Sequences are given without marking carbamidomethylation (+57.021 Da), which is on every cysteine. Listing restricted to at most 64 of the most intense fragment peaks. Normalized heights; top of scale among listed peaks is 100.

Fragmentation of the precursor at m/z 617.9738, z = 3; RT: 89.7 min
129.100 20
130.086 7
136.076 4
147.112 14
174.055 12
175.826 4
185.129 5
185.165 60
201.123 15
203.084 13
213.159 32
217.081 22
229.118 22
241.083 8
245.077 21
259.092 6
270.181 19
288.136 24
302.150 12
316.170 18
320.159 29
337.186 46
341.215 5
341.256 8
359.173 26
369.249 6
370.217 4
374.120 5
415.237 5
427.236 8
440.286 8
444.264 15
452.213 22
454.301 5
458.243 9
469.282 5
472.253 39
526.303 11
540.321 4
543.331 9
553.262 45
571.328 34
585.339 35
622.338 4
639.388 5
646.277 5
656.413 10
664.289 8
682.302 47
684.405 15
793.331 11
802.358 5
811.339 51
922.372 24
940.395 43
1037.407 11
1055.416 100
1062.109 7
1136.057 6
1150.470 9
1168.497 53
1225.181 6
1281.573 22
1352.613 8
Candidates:
1. VLGVMALLDEEETDW[+3.9949]K [highly likely]
PTMs: oxidation to kynurenine on W15; Chemical formula: C81H130N18O29S; Monoisotopic mass: 1850.8972 Da; Precursor mass error: +1.3 ppm; Explained intensity: 82%; Cleavages seen: 14 of 15; From protein: Inorganic pyrophosphatase (SMACR_00229, A0A8S9A903); Organism: Sordaria macrospora; Order taken from the database: V1-L2
Annotated peaks:
| m/z | ion |
|---|---|
| 129.100 | y1-H2O |
| 130.086 | y1-NH3 |
| 147.112 | y1 |
| 185.129 | internal AL |
| 185.165 | a2 |
| 201.123 | internal LD-CO |
| 203.084 | internal MA |
| 213.159 | b2 |
| 217.081 | internal TD |
| 229.118 | internal LD |
| 241.083 | internal EE-H2O |
| 245.077 | internal DE |
| 259.092 | internal EE |
| 270.181 | b3 |
| 288.136 | internal GVM |
| 302.150 | internal VMA |
| 316.170 | internal MAL |
| 320.159 | y2-NH3 |
| 337.186 | y2 |
| 341.256 | a4 |
| 359.173 | internal GVMA |
| 369.249 | b4 |
| 374.120 | internal DEE |
| 415.237 | internal VMAL |
| 452.213 | y3 |
| 543.331 | a6 |
| 553.262 | y4 |
| 571.328 | b6 |
| 656.413 | a7 |
| 664.289 | y5-H2O |
| 682.302 | y5 |
| 684.405 | b7 |
| 793.331 | y6-H2O |
| 811.339 | y6 |
| 922.372 | y7-H2O |
| 940.395 | y7 |
| 1037.407 | y8-H2O |
| 1055.416 | y8 |
| 1150.470 | y9-H2O |
| 1168.497 | y9 |
| 1281.573 | y10 |
| 1352.613 | y11 |

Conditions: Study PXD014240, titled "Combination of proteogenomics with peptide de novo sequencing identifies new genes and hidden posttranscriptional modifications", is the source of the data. Organism(s): Sordaria macrospora. Proteolysis: trypsin.